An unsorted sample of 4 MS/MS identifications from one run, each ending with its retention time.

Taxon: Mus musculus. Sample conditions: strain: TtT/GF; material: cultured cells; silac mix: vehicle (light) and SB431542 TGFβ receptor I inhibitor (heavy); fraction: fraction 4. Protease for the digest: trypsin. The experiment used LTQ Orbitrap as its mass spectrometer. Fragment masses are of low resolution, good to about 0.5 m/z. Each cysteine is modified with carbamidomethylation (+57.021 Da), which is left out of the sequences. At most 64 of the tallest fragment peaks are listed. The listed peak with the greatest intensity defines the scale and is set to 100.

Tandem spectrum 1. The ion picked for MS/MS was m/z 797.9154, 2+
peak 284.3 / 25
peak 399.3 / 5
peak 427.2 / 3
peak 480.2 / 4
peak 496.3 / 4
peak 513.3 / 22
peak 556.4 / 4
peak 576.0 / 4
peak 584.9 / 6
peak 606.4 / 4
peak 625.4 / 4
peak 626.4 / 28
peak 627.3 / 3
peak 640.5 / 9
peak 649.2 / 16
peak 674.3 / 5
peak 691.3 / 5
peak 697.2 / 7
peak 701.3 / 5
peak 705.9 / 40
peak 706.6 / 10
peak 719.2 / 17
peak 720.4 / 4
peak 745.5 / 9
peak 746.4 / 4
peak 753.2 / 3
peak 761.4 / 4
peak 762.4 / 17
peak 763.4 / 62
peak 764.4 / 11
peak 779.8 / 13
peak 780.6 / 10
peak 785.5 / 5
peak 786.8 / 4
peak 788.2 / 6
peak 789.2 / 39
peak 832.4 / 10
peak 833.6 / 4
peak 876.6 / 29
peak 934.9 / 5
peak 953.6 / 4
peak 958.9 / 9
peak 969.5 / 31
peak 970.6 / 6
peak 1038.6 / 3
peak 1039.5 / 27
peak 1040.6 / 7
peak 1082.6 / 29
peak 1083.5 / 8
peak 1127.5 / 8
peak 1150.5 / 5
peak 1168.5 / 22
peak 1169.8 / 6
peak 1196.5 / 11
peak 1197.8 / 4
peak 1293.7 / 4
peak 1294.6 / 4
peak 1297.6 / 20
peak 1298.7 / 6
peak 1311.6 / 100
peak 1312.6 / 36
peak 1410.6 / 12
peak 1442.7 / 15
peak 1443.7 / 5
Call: AIIEEYLHLNDMK[Label:13C(6)], 99%
Matched peaks: {"y2 +MK[Label:13C(6)]": 284.3, "y4 +ND": 513.3, "y5 +L": 626.4, "y6 +H": 763.4, "y7 +L": 876.6, "y8 +Y": 1039.5, "y9 +E": 1168.5, "y9++": 584.9, "y10 +E": 1297.6, "y10++": 649.2, "y11 +I": 1410.6, "y11++": 705.9, "y12++ +I": 762.4, "b4": 427.2, "b5 +E": 556.4, "b6 +Y": 719.2, "b7 +L": 832.4, "b8 +H": 969.5, "b9 +L": 1082.6, "b10 +N": 1196.5, "b11 +D": 1311.6, "b12 +M": 1442.7, "y9-H2O": 1150.5, "b6-H2O": 701.3, "b11-H2O": 1293.7, "b11-NH3": 1294.6, "a6": 691.3, "p-H2O++": 789.2, "y5 isotope": 627.3, "b6 isotope": 720.4, "y6 isotope": 764.4, "b7 isotope": 833.6, "b8 isotope": 970.6, "y8 isotope": 1040.6, "b9 isotope": 1083.5, "y10 isotope": 1298.7, "b11 isotope": 1312.6, "b12 isotope": 1443.7}
RT (min): 68.9

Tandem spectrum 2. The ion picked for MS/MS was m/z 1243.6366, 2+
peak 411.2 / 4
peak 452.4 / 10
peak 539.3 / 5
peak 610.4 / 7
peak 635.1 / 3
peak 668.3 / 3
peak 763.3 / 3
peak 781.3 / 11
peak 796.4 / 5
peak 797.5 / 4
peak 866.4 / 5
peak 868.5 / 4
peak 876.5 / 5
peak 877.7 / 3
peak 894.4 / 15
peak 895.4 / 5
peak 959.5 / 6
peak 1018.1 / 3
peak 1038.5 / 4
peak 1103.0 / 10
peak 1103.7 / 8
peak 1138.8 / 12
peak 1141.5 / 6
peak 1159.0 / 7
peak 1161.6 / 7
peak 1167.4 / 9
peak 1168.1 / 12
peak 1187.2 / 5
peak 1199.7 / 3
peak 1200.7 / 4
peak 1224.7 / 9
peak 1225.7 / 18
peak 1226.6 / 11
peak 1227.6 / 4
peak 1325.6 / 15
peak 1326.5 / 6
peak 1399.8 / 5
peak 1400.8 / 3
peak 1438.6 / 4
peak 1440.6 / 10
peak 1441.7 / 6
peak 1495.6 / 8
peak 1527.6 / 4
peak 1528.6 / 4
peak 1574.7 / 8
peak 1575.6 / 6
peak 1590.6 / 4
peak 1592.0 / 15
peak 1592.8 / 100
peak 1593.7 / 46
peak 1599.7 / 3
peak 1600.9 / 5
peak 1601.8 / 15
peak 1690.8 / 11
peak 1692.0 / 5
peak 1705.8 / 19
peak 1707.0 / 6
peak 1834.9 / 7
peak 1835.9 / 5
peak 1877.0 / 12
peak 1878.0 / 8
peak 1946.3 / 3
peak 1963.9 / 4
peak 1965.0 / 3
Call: LPAELQELPGLTHQYWSAPSDK[Label:13C(6)], 99%
Matched peaks: {"y6": 610.4, "y7 +W": 796.4, "y8 +Y": 959.5, "y10 +HQ": 1224.7, "y11 +T": 1325.6, "y12 +L": 1438.6, "y13 +G": 1495.6, "y14 +P": 1592.8, "y15 +L": 1705.8, "y16 +E": 1834.9, "y18++ +LQ": 1038.5, "y19++ +E": 1103.0, "y20++ +A": 1138.8, "y21++ +P": 1187.2, "b4": 411.2, "b7 +LQE": 781.3, "b8 +L": 894.4, "b11 +PGL": 1161.6, "b13 +TH": 1399.8, "b14 +Q": 1527.6, "b15 +Y": 1690.8, "b16 +W": 1877.0, "b17 +S": 1963.9, "b21++": 1167.4, "y14-H2O": 1574.7, "b7-H2O": 763.3, "b8-H2O": 876.5, "a8": 866.4, "b8-H2O isotope": 877.7, "b8 isotope": 895.4, "y11 isotope": 1326.5, "b13 isotope": 1400.8, "b14 isotope": 1528.6, "y14 isotope": 1593.7, "y16 isotope": 1835.9, "b16 isotope": 1878.0, "b17 isotope": 1965.0}
RT (min): 80.8

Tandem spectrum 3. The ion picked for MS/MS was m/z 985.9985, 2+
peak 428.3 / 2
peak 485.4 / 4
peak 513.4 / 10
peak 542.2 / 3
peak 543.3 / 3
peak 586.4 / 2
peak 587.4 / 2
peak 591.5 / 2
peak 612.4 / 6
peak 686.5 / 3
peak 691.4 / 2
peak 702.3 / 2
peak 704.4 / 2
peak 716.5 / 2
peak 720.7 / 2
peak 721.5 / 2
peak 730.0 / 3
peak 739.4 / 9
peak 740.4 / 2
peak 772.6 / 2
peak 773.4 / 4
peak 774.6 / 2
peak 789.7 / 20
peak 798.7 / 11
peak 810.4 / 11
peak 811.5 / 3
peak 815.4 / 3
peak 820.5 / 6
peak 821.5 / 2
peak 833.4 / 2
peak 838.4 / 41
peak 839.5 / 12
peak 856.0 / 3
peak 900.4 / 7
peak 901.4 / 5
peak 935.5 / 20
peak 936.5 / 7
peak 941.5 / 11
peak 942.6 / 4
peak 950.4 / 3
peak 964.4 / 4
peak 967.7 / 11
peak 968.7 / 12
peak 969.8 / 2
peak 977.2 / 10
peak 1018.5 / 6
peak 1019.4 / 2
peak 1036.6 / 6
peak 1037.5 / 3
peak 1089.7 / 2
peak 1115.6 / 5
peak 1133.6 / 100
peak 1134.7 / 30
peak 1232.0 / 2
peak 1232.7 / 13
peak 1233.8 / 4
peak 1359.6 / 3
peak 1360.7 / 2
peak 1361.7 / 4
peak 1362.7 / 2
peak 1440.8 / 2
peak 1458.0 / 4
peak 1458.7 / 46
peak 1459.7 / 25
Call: LFDHPEVPTPPESASVSR[Label:13C(6)], 99%
Matched peaks: {"y6": 612.4, "y11": 1133.6, "y12 +V": 1232.7, "y13 +E": 1361.7, "y14 +P": 1458.7, "y14++": 730.0, "y15++ +H": 798.7, "y16++ +D": 856.0, "b4": 513.4, "b6 +PE": 739.4, "b12": 1359.6, "y14-H2O": 1440.8, "y15-H2O++": 789.7, "a4": 485.4, "a7": 810.4, "b7 or y8": 838.4, "b8 or y9": 935.5, "p-H2O++": 977.2, "b6 isotope": 740.4, "y11 isotope": 1134.7, "y12 isotope": 1233.8, "b12 isotope": 1360.7, "y13 isotope": 1362.7, "y14 isotope": 1459.7}
RT (min): 51.6

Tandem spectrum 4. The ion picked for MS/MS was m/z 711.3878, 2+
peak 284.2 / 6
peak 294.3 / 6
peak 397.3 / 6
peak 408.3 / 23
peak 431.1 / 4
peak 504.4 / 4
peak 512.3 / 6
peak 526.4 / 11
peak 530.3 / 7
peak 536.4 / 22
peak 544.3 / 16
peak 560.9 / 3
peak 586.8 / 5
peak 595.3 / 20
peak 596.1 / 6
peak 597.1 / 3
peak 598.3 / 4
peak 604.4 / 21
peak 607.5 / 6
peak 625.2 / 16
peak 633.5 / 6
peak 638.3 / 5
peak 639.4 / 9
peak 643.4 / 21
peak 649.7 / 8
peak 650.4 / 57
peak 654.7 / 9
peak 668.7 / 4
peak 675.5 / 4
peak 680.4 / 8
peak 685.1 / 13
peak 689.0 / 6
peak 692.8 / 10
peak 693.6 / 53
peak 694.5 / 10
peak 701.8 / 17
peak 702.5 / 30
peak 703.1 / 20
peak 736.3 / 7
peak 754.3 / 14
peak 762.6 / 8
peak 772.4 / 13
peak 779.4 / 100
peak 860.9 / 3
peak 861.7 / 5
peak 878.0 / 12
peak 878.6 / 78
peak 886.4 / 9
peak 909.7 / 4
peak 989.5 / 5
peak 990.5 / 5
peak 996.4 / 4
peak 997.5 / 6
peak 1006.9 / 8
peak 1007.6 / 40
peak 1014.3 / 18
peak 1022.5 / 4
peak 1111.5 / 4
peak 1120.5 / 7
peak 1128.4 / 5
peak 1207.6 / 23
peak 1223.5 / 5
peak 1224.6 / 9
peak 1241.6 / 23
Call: ITSLEVENQNLR[Label:13C(6)], 99%
Matched peaks: {"y2 +LR[Label:13C(6)]": 294.3, "y3 +N": 408.3, "y4 +Q": 536.4, "y5 +N": 650.4, "y6 +E": 779.4, "y7 +V": 878.6, "y8 +E": 1007.6, "y8++": 504.4, "y9++ +L": 560.9, "y10 +S": 1207.6, "y10++": 604.4, "b5": 544.3, "b6 +V": 643.4, "b7 +E": 772.4, "b8 +N": 886.4, "b11 +QNL": 1241.6, "y8-H2O": 989.5, "y8-NH3": 990.5, "y10-H2O++": 595.3, "b3-H2O": 284.2, "b4-H2O": 397.3, "b5-H2O": 526.4, "b7-H2O": 754.3, "b9-NH3": 997.5, "b10-NH3": 1111.5, "b11-H2O": 1223.5, "b11-NH3": 1224.6, "p-H2O++": 702.5}
RT (min): 41.9